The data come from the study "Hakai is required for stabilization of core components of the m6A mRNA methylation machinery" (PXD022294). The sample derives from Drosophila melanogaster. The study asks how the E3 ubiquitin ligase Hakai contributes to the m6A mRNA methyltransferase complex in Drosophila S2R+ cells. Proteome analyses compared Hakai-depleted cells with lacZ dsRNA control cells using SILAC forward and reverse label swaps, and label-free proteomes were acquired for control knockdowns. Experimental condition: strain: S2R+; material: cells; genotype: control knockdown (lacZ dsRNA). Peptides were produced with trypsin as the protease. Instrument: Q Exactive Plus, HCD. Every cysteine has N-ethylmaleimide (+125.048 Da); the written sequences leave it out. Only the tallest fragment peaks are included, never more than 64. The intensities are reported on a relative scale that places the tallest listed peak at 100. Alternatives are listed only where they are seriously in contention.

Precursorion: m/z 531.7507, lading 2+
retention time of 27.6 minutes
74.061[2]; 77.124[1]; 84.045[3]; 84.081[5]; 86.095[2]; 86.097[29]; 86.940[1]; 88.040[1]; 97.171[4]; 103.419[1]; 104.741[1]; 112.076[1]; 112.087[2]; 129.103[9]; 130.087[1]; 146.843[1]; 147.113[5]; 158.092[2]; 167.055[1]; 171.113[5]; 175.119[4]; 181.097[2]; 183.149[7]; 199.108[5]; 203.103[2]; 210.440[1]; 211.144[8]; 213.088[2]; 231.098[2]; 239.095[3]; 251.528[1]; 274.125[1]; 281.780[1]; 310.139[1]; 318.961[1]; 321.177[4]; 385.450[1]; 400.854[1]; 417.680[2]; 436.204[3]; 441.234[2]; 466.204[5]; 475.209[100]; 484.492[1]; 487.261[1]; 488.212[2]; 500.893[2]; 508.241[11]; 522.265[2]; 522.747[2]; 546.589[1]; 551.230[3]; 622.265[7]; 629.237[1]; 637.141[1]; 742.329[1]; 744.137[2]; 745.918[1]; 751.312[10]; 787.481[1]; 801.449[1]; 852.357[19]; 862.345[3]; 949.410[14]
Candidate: IPTEADDSSK, 99%
Chemical formula: C43H71N11O20
Theoretical neutral mass: 1061.4877 Da
Error: -0.8 ppm
Cleavages seen: 8 of 9
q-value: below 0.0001
Taxon: Drosophila melanogaster
Order not shown by the fragments: none
Peak assignments:
74.061[2] = T immonium; 77.124[1] = ?; 84.045[3] = E-18 immonium; 84.081[5] = K-17 immonium; 86.095[2] = ?; 86.097[29] = L/I immonium; 86.940[1] = ?; 88.040[1] = D immonium; 97.171[4] = ?; 103.419[1] = ?; 104.741[1] = ?; 112.076[1] = ?; 112.087[2] = ?; 129.103[9] = y1-18; 130.087[1] = y1-17; 146.843[1] = ?; 147.113[5] = y1; 158.092[2] = ?; 167.055[1] = ?; 171.113[5] = internal PT-28; 175.119[4] = ?; 181.097[2] = internal PT-18; 183.149[7] = a2; 199.108[5] = internal PT; 203.103[2] = internal TE-28; 210.440[1] = ?; 211.144[8] = b2; 213.088[2] = internal TE-18; 231.098[2] = internal TE; 239.095[3] = ?; 251.528[1] = ?; 274.125[1] = ?; 281.780[1] = ?; 310.139[1] = ?; 318.961[1] = ?; 321.177[4] = y3; 385.450[1] = ?; 400.854[1] = ?; 417.680[2] = y8-18(2+); 436.204[3] = y4; 441.234[2] = b4; 466.204[5] = y9-18(2+); 475.209[100] = y9(2+); 484.492[1] = ?; 487.261[1] = ?; 488.212[2] = ?; 500.893[2] = ?; 508.241[11] = ?; 522.265[2] = ?; 522.747[2] = precursor-18(2+); 546.589[1] = ?; 551.230[3] = y5; 622.265[7] = y6; 629.237[1] = ?; 637.141[1] = ?; 742.329[1] = b7; 744.137[2] = ?; 745.918[1] = ?; 751.312[10] = y7; 787.481[1] = ?; 801.449[1] = ?; 852.357[19] = y8; 862.345[3] = ?; 949.410[14] = y9